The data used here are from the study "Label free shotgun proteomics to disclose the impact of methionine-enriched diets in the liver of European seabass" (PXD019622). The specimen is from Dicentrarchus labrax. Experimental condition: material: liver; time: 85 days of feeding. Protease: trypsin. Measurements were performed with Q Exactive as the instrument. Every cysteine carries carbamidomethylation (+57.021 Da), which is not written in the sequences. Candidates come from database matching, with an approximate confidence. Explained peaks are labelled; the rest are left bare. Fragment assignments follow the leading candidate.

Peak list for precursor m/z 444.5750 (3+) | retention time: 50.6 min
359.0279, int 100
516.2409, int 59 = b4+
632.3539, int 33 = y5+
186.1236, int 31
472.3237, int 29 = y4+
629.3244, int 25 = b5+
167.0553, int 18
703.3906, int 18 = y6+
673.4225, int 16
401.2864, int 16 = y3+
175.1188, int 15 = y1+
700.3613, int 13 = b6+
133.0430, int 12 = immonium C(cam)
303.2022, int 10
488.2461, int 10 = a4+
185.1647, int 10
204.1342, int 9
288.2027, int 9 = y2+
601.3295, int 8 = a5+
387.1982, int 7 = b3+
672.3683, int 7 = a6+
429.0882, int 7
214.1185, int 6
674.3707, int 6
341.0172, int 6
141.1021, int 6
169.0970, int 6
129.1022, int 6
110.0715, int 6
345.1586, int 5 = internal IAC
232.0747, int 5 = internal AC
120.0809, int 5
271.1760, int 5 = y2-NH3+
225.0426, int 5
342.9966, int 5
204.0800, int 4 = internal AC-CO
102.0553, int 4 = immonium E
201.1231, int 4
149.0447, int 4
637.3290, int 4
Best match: RTEEIACALIR (99%)
From protein: Alanine--tRNA ligase (AARS, A0A8C4ETP0)
Protein's organism: Dicentrarchus labrax
Precursor neutral mass: 1330.703 Da
Residues whose order the peaks leave open: R1-E3